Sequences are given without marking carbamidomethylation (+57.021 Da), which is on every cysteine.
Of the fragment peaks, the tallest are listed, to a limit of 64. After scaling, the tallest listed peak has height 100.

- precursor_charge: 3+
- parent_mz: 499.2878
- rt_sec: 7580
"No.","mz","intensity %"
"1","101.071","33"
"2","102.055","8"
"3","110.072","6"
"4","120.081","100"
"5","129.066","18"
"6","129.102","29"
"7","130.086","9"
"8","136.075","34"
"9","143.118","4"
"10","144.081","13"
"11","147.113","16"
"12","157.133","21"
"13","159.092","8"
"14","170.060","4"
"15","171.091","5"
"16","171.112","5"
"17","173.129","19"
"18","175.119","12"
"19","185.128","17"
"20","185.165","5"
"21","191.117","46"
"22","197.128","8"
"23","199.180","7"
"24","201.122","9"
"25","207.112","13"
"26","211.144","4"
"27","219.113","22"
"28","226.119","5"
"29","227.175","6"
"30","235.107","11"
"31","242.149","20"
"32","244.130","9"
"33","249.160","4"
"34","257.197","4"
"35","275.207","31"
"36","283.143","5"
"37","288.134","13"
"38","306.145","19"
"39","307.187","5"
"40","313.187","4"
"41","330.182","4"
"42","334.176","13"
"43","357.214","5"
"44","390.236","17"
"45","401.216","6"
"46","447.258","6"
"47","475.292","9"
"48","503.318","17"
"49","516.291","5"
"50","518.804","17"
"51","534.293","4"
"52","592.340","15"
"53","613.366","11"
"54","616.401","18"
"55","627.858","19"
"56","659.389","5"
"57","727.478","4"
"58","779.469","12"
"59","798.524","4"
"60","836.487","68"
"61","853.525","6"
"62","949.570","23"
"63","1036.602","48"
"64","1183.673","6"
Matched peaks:
- y1 +K, 147.113
- y2 +K, 275.207
- y3 +D, 390.236
- y4 +L, 503.318
- y5 +L, 616.401
- y6 +Y, 779.469
- y7 +G, 836.487
- y8 +L, 949.570
- y8^2, 475.292
- y9 +S, 1036.602
- y9^2, 518.804
- y10 +F, 1183.673
- y10^2, 592.340
- y11^2 +A, 627.858
- b2 +GA, 129.066
- b3 +I, 242.149
- b4 +A, 313.187
- y1-H2O, 129.102
- y1-NH3, 130.086
- y2-H2O, 257.197
- a2, 101.071
- int LG-CO, 143.118
- int AI-CO, 157.133
- int LG, 171.112
- int SL-CO, 173.129
- int AI, 185.128
- int AF-CO, 191.117
- int LL-CO, 199.180
- int SL, 201.122
- int FS-CO, 207.112
- int AF, 219.113
- int LL, 227.175
- int FS, 235.107
- int DK, 244.130
- int AFS-H2O, 288.134
- int AFS, 306.145
- int LGY, 334.176
- int LDK, 357.214
- int LGYL, 447.258
- imm. F, 120.081
- imm. Y, 136.075
Top hit: GAIAFSLGYLLDKK
Posterior probability: 0.99
Modified residues: none; Elemental formula: C71H114N16O19; Precursor mass error: -2.0 ppm; Share of listed intensity explained: 85%; Cleavages seen: 12 of 13; Protein: Sodium/hydrogen exchanger 1 (Slc9a1, Q61165); Position in protein: 463-476; Organism: Mus musculus; Precursor neutral mass: 1494.842 Da; Residues the ladder does not order: G1-A2

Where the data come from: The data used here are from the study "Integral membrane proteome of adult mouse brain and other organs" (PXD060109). Sample source (organism): Mus musculus. The sample: genotype: wild type; material: lung; extract: integral membrane fraction (carbonate-extracted); time: adult. Protease used: trypsin.